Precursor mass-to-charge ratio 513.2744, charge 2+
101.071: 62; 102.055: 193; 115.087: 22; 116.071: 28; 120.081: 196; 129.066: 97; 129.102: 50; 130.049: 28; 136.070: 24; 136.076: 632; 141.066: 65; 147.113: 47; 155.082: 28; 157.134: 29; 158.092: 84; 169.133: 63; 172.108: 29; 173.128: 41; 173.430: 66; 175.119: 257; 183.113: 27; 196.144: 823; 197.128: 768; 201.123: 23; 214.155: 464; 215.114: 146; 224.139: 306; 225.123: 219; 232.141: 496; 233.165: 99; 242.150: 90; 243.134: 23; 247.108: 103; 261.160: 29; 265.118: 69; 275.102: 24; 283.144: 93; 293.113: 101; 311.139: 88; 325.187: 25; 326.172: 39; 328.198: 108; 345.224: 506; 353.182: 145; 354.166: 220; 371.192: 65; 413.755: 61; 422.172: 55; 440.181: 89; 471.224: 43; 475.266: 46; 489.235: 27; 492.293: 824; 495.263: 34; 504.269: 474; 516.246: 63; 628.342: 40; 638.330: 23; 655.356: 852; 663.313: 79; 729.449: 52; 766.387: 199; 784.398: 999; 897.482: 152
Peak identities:
101.071: a1
102.055: immonium E
120.081: immonium F
136.076: immonium Y
158.092: y1-NH3
175.119: y1
214.155: a2
215.114: y2-NH3
224.139: b2-H2O
225.123: b2-NH3
232.141: y2
233.165: internal FI-CO
242.150: b2
243.134: internal LE
261.160: internal FI
265.118: internal EY-CO
275.102: internal EY-H2O
283.144: internal YF-CO
293.113: internal EY
311.139: internal YF
328.198: y3-NH3
345.224: y3
353.182: b3-H2O
354.166: b3-NH3
371.192: b3
422.172: internal EYF-H2O
440.181: internal EYF
475.266: y4-NH3
492.293: y4
504.269: parent-H2O²⁺
516.246: b4-H2O
638.330: y5-NH3
655.356: y5
663.313: b5-H2O
766.387: y6-H2O
784.398: y6
897.482: y7
Candidate peptides:
1) QLEYFIGR | almost certain
Calculated mass: 1024.5342 Da | Error: +0.1 ppm | Explained intensity: 76% | Backbone bonds with an ion: 7 of 7 | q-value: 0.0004 | Stretches of unproven order: none

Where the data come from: Enzyme: trypsin. Peptides were fragmented with HCD and the spectra were recorded on Orbitrap Fusion.